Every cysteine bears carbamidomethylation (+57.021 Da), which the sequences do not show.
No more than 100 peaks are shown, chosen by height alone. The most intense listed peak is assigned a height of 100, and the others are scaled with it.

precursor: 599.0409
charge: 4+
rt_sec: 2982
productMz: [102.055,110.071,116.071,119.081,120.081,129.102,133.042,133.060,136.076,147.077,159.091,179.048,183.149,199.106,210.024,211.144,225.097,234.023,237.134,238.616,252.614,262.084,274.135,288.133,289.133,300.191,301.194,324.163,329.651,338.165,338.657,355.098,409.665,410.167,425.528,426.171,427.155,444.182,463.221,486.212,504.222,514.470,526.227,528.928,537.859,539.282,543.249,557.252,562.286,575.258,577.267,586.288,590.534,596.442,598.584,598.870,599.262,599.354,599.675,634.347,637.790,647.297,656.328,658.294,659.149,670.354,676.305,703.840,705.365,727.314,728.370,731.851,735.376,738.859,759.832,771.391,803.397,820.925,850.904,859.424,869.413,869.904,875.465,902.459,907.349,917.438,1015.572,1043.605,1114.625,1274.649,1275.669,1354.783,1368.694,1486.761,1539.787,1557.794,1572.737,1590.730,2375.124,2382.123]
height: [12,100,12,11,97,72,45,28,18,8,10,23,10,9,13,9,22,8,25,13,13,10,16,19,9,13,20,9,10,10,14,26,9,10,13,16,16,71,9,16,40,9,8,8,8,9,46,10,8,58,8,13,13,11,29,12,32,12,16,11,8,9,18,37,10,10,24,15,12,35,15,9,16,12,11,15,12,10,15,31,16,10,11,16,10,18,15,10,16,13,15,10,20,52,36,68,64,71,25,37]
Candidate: KCNTATCATQRLANFLVHSSN (high)
Modified residues: only the fixed ones
Monoisotopic mass: 2392.1376 Da
Mass error: -1.3 ppm
Explained intensity: 58%
Cleavages seen: 12 of 20
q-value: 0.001
Order not shown by the fragments: K1-C2, N3-T4, T9-A13, H18-S20
Peak labels:
H immonium	110.07
F immonium	120.08
C(cam) immonium	133.04
y(1)	133.06
int(HS)	225.10
int(VH)	237.13
b(4)++	252.61
int(TC)	262.08
b(5)++	288.13
b(2)	289.13
int(VHS)	324.16
b(6)-H2O++	329.65
b(6)++	338.66
b(7)-H2O++	409.67
y(4)-H2O	426.17
y(4)-NH3	427.16
y(4)	444.18
b(4)-H2O	486.21
b(4)	504.22
y(5)-NH3	526.23
y(5)	543.25
b(5)-H2O	557.25
b(5)	575.26
b(11)-H2O++	637.79
y(6)	656.33
b(6)-H2O	658.29
b(6)	676.31
y(13)-NH3++	735.38
b(13)++	738.86
y(7)	803.40
y(15)-NH3++	850.90
y(15)++	859.42
b(15)++	869.41
y(8)	917.44
y(12)-NH3	1368.69
y(13)	1486.76
y(14)-H2O	1539.79
y(14)	1557.79
b(14)-H2O	1572.74
b(14)	1590.73

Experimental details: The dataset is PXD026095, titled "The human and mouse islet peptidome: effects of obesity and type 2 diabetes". The study covers Homo sapiens and Mus musculus. Digestion: none; peptides measured without protease treatment. Analysis was carried out on Q Exactive.